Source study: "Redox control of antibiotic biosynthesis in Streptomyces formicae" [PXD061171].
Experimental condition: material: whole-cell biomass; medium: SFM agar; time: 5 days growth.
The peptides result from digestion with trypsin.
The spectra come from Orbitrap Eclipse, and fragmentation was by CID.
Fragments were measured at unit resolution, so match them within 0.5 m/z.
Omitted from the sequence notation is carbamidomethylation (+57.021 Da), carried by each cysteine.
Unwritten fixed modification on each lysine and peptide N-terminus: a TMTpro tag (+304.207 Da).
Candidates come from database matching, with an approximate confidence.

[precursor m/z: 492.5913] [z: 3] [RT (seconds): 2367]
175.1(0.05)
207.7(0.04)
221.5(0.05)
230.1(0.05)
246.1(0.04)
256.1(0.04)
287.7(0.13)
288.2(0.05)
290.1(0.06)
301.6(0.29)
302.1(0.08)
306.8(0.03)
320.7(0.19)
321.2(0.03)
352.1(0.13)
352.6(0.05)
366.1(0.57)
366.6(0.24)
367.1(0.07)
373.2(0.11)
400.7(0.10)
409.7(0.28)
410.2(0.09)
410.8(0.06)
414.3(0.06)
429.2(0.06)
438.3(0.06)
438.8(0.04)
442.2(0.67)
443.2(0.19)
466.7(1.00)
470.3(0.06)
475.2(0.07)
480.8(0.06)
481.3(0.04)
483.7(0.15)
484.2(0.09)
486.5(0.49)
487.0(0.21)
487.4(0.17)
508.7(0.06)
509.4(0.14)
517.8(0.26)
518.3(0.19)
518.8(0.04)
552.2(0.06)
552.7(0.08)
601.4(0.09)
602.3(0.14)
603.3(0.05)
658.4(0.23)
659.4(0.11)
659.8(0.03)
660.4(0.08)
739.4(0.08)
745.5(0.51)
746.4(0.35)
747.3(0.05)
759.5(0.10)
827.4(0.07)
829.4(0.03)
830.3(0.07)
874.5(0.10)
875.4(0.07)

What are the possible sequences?
* HCESGDIVVR (secure, 99%)

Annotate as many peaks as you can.
175.1,y1
301.6,b2++ or y5++
320.7,y6-H2O++
366.1,b3++
373.2,y3
409.7,b4++
414.3,a1
442.2,b1
443.2,b1 isotope
517.8,y9++
601.4,y5
602.3,b2
603.3,b2 isotope
658.4,y6
659.4,y6 isotope
745.5,y7
874.5,y8

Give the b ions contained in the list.
b1, b2, b3 and b4.